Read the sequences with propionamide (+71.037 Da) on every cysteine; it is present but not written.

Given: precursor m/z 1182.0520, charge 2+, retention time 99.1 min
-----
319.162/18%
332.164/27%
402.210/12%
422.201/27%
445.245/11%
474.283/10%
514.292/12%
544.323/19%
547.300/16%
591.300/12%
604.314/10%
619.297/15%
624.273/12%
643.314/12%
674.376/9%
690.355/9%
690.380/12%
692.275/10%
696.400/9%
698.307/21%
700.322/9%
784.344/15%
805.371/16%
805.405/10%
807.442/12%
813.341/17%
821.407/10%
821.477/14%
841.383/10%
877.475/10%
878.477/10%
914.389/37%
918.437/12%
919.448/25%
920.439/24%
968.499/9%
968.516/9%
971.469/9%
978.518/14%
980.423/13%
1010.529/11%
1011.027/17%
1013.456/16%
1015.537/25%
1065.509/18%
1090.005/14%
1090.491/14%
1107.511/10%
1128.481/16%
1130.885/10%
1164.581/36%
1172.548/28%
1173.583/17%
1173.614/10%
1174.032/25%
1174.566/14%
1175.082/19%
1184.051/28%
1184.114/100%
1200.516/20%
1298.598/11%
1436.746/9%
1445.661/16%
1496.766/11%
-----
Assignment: ALM(+15.99)LCEGLFVADVTDFEGW(+31.99)K
Match probability: 0.85
Elemental formula: C106H159N23O34S2; Theoretical neutral mass: 2362.0861 Da; Error: +1.4 ppm; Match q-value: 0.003; Protein match: Galectin-3-binding protein (LGALS3BP, Q08380); Location: 522-541; Protein's organism: Homo sapiens; Observed mass: 2362.089 Da; Residues the ladder does not order: A1-L2, E6-G7, F16-E17, G18-K20
Assigned peaks:
-----
319.162/18% n/a
332.164/27% b3
402.210/12% n/a
422.201/27% y3
445.245/11% b4
474.283/10% n/a
514.292/12% n/a
544.323/19% n/a
547.300/16% n/a
591.300/12% a5
604.314/10% n/a
619.297/15% b5
624.273/12% n/a
643.314/12% n/a
674.376/9% n/a
690.355/9% n/a
690.380/12% n/a
692.275/10% n/a
696.400/9% n/a
698.307/21% y5
700.322/9% n/a
784.344/15% n/a
805.371/16% b7
805.405/10% n/a
807.442/12% n/a
813.341/17% y6
821.407/10% n/a
821.477/14% n/a
841.383/10% n/a
877.475/10% n/a
878.477/10% n/a
914.389/37% y7
918.437/12% b8
919.448/25% n/a
920.439/24% n/a
968.499/9% n/a
968.516/9% n/a
971.469/9% n/a
978.518/14% n/a
980.423/13% n/a
1010.529/11% n/a
1011.027/17% n/a
1013.456/16% y8
1015.537/25% n/a
1065.509/18% b9
1090.005/14% y18^2+
1090.491/14% n/a
1107.511/10% n/a
1128.481/16% y9
1130.885/10% n/a
1164.581/36% b10
1172.548/28% n/a
1173.583/17% n/a
1173.614/10% n/a
1174.032/25% n/a
1174.566/14% n/a
1175.082/19% n/a
1184.051/28% n/a
1184.114/100% n/a
1200.516/20% n/a
1298.598/11% y11
1436.746/9% n/a
1445.661/16% y12
1496.766/11% n/a
-----

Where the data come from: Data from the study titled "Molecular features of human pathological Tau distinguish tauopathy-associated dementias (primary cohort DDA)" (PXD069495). This sample is of Homo sapiens origin. Recorded for this sample: material: cerebral cortex; clinical group: chronic traumatic encephalopathy; extract: sarkosyl-insoluble fraction. Protease used: trypsin. Acquisition instrument: timsTOF Pro.